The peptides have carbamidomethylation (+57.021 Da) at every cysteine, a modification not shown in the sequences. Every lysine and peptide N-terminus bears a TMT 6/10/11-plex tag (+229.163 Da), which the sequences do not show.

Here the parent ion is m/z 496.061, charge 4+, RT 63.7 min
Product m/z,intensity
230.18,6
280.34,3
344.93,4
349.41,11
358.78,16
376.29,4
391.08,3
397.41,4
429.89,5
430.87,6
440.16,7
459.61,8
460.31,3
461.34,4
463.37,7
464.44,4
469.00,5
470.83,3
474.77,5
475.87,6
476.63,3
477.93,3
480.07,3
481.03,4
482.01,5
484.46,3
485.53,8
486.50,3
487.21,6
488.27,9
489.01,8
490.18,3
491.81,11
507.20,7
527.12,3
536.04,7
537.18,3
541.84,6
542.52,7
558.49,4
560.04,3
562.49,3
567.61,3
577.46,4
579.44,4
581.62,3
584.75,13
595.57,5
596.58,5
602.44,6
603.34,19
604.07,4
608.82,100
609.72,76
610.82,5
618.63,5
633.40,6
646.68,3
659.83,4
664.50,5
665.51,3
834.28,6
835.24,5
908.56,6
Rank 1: KEKPFSNSK
ID confidence: 98%
Elemental formula: C79[13C]16H157N17[15N]4O23
Calculated monoisotopic mass: 1980.2179 Da
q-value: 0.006
Protein: Nuclear autoantigen Sp-100 (SP100, P23497)
Organism: Homo sapiens
Neutral mass: 1980.215 Da
Residues whose order the peaks leave open: K1-E2, P4-F5, S6-N7
Peaks accounted for: 358.78 b2(2+), 376.29 y1, 463.37 y2, 491.81 precursor-H2O(4+), 664.50 y4, 908.56 y6

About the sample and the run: The sample was obtained from Homo sapiens. Proteolysis was carried out with trypsin. Fragmentation was carried out by CID, with Orbitrap Fusion as the instrument. Fragment masses are of low resolution, good to about 0.5 m/z.